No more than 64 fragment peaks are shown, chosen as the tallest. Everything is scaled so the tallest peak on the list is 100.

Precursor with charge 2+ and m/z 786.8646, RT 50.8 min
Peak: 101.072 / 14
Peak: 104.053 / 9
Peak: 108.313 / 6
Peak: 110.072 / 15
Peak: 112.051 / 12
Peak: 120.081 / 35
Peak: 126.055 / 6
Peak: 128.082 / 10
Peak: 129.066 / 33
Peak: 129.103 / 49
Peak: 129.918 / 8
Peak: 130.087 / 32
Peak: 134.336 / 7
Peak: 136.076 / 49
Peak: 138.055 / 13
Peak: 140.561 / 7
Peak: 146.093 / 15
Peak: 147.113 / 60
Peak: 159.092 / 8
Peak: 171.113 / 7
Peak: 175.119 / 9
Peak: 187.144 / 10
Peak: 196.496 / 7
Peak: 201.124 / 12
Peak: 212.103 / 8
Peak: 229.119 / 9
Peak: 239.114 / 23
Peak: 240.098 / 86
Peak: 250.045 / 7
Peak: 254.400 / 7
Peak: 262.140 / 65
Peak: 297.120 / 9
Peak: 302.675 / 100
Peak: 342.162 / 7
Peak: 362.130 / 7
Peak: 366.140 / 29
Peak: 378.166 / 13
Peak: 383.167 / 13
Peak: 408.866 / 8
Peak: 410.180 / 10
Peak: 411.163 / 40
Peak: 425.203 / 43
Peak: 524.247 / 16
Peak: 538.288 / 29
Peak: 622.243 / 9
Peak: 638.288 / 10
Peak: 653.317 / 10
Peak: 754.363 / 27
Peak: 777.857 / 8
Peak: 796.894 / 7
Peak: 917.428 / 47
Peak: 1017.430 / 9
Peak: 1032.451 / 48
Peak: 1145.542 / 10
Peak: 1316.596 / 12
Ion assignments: 147.113 [y1]; 262.140 [y2]; 425.203 [y3]; 538.288 [y4]; 653.317 [y5]; 754.363 [y6]; 917.428 [y7]; 1032.451 [y8]; 1145.542 [y9]; 1316.596 [y11]; 129.103 [y1-H2O]; 130.087 [y1-NH3]; 239.114 [b2-H2O]; 240.098 [b2-NH3]; 297.120 [b3-NH3]; 410.180 [b4-H2O]; 411.163 [b4-NH3]; 524.247 [b5-NH3]; 638.288 [b6-H2O]; 1017.430 [b9-H2O]; 101.072 [a1]; 777.857 [precursor-H2O++]; 201.124 [LD-CO internal]; 229.119 [LD internal]; 136.076 [Imm-Y]
Putative peptide: QQGNLDYTDLYDK (high, 99%)
Calculated monoisotopic mass: 1571.7104 Da; Mass error: +2.7 ppm; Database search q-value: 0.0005; Precursor neutral mass: 1571.715 Da; Residues whose order the peaks leave open: G3-N4

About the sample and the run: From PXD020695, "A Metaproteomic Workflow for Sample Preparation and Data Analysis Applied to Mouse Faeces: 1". Recorded for this sample: organism: mouse gut metagenome; material: faeces. Enzymatic digestion was performed using trypsin. Mass spectrometer Q Exactive HF, fragmentation HCD.